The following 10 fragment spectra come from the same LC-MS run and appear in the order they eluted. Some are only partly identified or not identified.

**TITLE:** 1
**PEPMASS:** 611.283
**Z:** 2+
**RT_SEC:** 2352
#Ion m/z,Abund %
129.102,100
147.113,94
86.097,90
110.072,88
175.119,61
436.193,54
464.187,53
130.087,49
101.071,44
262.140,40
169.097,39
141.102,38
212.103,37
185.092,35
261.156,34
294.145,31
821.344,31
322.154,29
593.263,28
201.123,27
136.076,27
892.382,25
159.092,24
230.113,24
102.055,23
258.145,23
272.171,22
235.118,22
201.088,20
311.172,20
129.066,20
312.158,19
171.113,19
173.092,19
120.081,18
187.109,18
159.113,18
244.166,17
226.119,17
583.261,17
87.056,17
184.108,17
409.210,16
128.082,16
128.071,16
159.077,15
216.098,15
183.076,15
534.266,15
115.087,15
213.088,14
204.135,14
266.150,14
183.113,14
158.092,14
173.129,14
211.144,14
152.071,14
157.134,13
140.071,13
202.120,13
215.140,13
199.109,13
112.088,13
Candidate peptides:
* QTVAGDDSWNK at M+1 - 0.99
Elemental formula: C51H77N15O20
Monoisotopic mass: 1219.5469 Da
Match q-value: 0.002
Precursor neutral mass: 1220.551 Da (M+1 peak)
Explained peaks: 129.10 -> y1-H2O, 147.11 -> y1, 130.09 -> y1-NH3, 101.07 -> a1, 212.10 -> b2-H2O, 261.16 -> y2, 821.34 -> y7, 892.38 -> y8, 159.09 -> immonium W, 230.11 -> b2, 311.17 -> b3-H2O, 312.16 -> b3-NH3, 87.06 -> immonium N, 534.27 -> y4, 213.09 -> b2-NH3, 202.12 -> a2

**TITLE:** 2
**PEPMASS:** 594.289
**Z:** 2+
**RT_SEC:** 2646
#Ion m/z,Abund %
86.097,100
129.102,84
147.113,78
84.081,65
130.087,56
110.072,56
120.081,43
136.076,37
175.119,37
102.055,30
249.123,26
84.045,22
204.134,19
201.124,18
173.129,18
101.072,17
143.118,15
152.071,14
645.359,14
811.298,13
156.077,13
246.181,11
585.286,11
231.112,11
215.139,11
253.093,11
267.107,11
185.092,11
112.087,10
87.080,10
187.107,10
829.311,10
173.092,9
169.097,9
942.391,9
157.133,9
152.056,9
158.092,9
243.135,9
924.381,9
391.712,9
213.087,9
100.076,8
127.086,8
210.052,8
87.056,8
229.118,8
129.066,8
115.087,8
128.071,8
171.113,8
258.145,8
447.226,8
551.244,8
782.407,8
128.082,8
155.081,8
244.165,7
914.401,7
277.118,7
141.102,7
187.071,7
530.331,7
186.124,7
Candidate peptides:
* EFEHN(deam)GNLVK - 0.95
Elemental formula: C52H78N14O18
Monoisotopic mass: 1186.5619 Da
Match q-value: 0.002
Precursor neutral mass: 1186.563 Da
Explained peaks: 86.10 -> immonium L/I, 129.10 -> y1-H2O, 147.11 -> y1, 84.08 -> immonium K-NH3, 130.09 -> y1-NH3, 110.07 -> immonium H, 120.08 -> immonium F, 102.06 -> a1, 249.12 -> a2, 84.05 -> immonium E-H2O, 645.36 -> y6, 811.30 -> b7-H2O, 246.18 -> y2, 585.29 -> p-H2O^2+, 253.09 -> internal HN(deam), 267.11 -> internal EH, 829.31 -> b7, 942.39 -> b8, 924.38 -> b8-H2O, 391.71 -> y7^2+, 87.06 -> immonium N, 447.23 -> y8-H2O^2+, 782.41 -> y7, 914.40 -> a8, 277.12 -> b2, 530.33 -> y5

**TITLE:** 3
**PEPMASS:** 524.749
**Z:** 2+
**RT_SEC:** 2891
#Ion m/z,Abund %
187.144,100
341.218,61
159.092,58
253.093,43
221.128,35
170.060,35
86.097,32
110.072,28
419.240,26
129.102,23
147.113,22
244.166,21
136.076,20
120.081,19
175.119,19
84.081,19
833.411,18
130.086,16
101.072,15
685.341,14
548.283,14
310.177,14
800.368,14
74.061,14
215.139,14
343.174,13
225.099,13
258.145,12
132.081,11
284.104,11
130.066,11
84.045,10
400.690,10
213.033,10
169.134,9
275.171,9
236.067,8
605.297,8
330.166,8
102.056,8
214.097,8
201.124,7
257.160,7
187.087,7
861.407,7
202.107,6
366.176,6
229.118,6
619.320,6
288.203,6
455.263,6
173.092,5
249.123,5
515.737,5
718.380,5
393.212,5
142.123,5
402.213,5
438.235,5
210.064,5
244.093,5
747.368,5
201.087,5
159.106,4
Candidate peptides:
* WNEYNPPK at M+1 - 0.98
Elemental formula: C49H66N12O14
Monoisotopic mass: 1046.4821 Da
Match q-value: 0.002
Precursor neutral mass: 1047.483 Da (M+1 peak)
Explained peaks: 341.22 -> y3, 159.09 -> immonium W, 129.10 -> y1-H2O, 147.11 -> y1, 244.17 -> y2, 136.08 -> immonium Y, 84.08 -> immonium K-NH3, 130.09 -> y1-NH3, 284.10 -> b2-NH3, 84.05 -> immonium E-H2O, 102.06 -> immonium E, 861.41 -> y7, 455.26 -> y4, 515.74 -> p-NH3^2+, 438.24 -> y4-NH3, 747.37 -> y6

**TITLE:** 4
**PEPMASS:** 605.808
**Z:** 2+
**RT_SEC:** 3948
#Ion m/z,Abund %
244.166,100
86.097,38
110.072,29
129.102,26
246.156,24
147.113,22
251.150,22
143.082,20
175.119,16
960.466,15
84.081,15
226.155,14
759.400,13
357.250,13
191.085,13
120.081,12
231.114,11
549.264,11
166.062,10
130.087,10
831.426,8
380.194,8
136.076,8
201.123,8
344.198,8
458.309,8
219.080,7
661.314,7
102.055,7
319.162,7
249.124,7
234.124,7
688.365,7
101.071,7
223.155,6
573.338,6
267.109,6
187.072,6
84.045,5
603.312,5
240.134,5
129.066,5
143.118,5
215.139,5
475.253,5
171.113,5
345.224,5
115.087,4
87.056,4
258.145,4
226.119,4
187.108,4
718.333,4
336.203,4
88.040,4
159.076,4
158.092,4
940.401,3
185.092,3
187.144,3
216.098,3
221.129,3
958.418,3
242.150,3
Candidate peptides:
* LHELDLEN(deam)AR - 0.95
Elemental formula: C51H83N15O19
Monoisotopic mass: 1209.5990 Da
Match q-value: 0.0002
Precursor neutral mass: 1209.601 Da
Explained peaks: 86.10 -> immonium L/I, 110.07 -> immonium H, 246.16 -> y2, 251.15 -> b2, 175.12 -> y1, 960.47 -> y8, 549.26 -> y9^2+, 831.43 -> y7, 380.19 -> b3, 102.06 -> immonium E, 223.16 -> a2, 84.05 -> immonium E-H2O, 603.31 -> y5, 718.33 -> y6, 88.04 -> immonium D, 158.09 -> y1-NH3

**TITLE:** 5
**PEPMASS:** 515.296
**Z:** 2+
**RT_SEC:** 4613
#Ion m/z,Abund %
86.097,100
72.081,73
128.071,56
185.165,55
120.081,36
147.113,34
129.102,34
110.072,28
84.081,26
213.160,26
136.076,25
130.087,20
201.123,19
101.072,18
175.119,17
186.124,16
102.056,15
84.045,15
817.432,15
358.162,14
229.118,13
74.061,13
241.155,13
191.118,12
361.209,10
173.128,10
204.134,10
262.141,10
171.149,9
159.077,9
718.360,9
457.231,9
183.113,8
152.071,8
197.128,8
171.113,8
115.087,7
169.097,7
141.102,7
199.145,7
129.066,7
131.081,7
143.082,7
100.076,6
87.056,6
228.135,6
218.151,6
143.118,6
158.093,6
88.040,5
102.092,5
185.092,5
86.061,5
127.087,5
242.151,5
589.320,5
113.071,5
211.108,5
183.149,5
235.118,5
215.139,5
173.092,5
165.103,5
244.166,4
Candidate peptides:
* VLVEEVVDK - 0.99
Elemental formula: C46H80N10O16
Monoisotopic mass: 1028.5754 Da
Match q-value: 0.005
Precursor neutral mass: 1028.577 Da
Explained peaks: 86.10 -> immonium L/I, 72.08 -> immonium V, 185.17 -> a2, 147.11 -> y1, 129.10 -> y1-H2O, 84.08 -> immonium K-NH3, 213.16 -> b2, 130.09 -> y1-NH3, 102.06 -> immonium E, 84.05 -> immonium E-H2O, 817.43 -> y7, 358.16 -> internal VEE, 361.21 -> y3, 262.14 -> y2, 718.36 -> y6, 457.23 -> internal VEEV, 88.04 -> immonium D, 589.32 -> y5

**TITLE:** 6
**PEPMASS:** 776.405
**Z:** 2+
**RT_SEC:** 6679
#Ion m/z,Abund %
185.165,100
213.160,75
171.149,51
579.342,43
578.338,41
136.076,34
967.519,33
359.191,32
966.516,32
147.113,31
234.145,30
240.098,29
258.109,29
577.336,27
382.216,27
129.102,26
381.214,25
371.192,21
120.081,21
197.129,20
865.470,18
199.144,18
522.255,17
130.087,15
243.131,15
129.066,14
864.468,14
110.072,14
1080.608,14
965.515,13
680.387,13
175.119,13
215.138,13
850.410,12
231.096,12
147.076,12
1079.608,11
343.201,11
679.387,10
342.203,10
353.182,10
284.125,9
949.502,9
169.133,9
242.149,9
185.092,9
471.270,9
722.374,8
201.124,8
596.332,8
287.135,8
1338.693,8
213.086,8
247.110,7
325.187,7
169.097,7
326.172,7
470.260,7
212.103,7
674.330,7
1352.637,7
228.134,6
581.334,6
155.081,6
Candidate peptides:
* VVDSDTLVSIYPDK at M+1 - 0.75
Precursor neutral mass: 1550.795 Da (M+1 peak)
Explained peaks: 171.15 -> a2, 136.08 -> immonium Y, 359.19 -> y3, 147.11 -> y1, 129.10 -> y1-H2O, 199.14 -> b2, 522.26 -> y4, 130.09 -> y1-NH3, 722.37 -> y6, 1352.64 -> y12

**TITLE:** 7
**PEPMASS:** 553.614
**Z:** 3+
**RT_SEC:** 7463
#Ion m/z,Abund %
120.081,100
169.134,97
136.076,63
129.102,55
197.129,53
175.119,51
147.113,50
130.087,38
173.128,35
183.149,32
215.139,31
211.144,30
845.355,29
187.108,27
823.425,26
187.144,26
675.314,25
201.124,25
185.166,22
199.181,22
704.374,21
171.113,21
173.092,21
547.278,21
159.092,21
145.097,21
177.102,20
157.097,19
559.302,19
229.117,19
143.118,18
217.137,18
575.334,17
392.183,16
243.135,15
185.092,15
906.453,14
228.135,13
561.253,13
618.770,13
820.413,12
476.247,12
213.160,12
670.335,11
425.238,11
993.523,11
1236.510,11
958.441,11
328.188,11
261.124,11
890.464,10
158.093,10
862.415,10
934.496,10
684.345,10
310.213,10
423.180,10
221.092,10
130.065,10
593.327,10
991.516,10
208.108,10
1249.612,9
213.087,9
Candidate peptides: not identified
Precursor neutral mass: 1657.820 Da

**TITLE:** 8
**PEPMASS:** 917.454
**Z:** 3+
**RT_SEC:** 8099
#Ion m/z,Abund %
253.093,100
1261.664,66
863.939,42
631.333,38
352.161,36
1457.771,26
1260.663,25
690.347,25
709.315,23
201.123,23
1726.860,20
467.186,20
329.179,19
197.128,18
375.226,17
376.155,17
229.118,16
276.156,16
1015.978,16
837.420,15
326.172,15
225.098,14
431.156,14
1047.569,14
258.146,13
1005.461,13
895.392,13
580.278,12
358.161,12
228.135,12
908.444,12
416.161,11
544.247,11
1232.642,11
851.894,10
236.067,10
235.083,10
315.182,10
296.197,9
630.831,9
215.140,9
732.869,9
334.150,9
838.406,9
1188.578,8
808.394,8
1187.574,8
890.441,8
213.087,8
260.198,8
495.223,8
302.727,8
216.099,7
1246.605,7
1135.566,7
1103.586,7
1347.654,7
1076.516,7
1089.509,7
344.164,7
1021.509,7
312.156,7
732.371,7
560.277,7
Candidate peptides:
* DHVDLEWKPPANDGGAPIDAYIVEK at M+1 - 0.99
Elemental formula: C124H185N31O40
Monoisotopic mass: 2748.3395 Da
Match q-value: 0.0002
Precursor neutral mass: 2749.340 Da (M+1 peak)
Explained peaks: 253.09 -> b2, 863.94 -> y17^2+, 352.16 -> b3, 709.32 -> b6, 201.12 -> internal DL-CO, 1726.86 -> y17, 467.19 -> b4, 375.23 -> y3, 229.12 -> internal DL, 276.16 -> y2, 326.17 -> internal PID, 225.10 -> a2, 1047.57 -> y9, 258.15 -> y2-H2O, 895.39 -> b7, 580.28 -> b5, 358.16 -> internal DLE, 1232.64 -> y12, 851.89 -> b16^2+, 235.08 -> b2-H2O, 315.18 -> internal WK, 334.15 -> b3-H2O, 495.22 -> internal PPAND

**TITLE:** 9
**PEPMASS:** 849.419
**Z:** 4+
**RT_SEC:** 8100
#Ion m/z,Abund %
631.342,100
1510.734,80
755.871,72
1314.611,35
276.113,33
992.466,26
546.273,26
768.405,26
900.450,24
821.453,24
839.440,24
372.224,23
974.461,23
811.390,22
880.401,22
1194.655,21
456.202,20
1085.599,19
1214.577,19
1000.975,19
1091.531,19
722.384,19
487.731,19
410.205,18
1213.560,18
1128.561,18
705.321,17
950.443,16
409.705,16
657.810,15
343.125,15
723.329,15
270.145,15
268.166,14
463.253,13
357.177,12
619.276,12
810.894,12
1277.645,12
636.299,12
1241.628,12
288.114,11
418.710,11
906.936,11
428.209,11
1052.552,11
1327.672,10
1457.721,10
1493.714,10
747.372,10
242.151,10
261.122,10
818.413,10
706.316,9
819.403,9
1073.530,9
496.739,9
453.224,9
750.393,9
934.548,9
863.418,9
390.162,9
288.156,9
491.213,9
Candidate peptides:
* QSSGLYSLSSVVSVTSSSQPVTC(cam)N(deam)VAHPATNTK - 0.75
Precursor neutral mass: 3393.647 Da
Explained peaks: 631.34 -> y6, 1510.73 -> y14, 755.87 -> y14^2+, 1314.61 -> y12, 992.47 -> b10-H2O, 768.41 -> y7, 839.44 -> y8, 811.39 -> y15-NH3^2+, 1000.98 -> y19^2+, 1091.53 -> b11-H2O, 1213.56 -> y11, 705.32 -> b7-H2O, 950.44 -> y18^2+, 657.81 -> y12^2+, 343.13 -> b4-NH3, 723.33 -> b7, 270.15 -> internal PAT, 463.25 -> y4, 619.28 -> b6-NH3, 810.89 -> y15-H2O^2+, 1277.65 -> b13-H2O, 636.30 -> b6, 906.94 -> y17^2+, 1327.67 -> y26-H2O^2+, 1493.71 -> y14-NH3, 818.41 -> b8-H2O, 750.39 -> y7-H2O, 863.42 -> y16^2+, 390.16 -> internal SSSQ, 288.16 -> internal SLS

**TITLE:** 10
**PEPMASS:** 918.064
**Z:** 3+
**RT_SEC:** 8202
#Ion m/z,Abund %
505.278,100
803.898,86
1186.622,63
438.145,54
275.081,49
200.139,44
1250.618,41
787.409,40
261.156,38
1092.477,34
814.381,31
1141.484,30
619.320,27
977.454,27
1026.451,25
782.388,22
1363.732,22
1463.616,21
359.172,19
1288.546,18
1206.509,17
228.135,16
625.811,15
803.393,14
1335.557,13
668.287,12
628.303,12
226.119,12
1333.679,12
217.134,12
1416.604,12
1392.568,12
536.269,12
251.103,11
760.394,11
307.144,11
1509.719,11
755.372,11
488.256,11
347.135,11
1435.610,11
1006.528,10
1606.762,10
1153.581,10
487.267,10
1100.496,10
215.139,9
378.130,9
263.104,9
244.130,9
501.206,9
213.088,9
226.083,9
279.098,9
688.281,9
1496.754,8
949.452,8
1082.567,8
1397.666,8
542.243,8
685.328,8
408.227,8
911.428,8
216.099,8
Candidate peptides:
* NLDREWYDNEGAFDDEYNPFNK at M+1 - 0.99
Elemental formula: C122H163N31O43
Monoisotopic mass: 2750.1521 Da
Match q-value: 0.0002
Precursor neutral mass: 2751.170 Da (M+1 peak)
Explained peaks: 505.28 -> y4, 200.14 -> a2, 261.16 -> y2, 1092.48 -> b8, 814.38 -> b6, 1141.48 -> y9, 619.32 -> y5, 977.45 -> b7, 1026.45 -> y8, 782.39 -> y6, 1463.62 -> b12, 359.17 -> internal NPF, 1288.55 -> y10, 1206.51 -> b9, 228.14 -> b2, 1335.56 -> b10, 668.29 -> b10^2+, 628.30 -> b5, 1416.60 -> y12, 1392.57 -> b11, 251.10 -> internal YD-CO, 488.26 -> y4-NH3, 487.27 -> y4-H2O, 378.13 -> internal FDD, 263.10 -> internal FD, 244.13 -> y2-NH3, 279.10 -> internal YD, 688.28 -> b11-NH3^2+, 949.45 -> a7, 408.23 -> y3, 911.43 -> y7

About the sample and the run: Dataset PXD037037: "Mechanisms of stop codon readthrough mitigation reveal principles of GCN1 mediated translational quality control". The study covers Caenorhabditis elegans and Homo sapiens. The enzyme used for digestion was trypsin. The peptide ions were fragmented by HCD; the mass spectrometer was Q Exactive HF.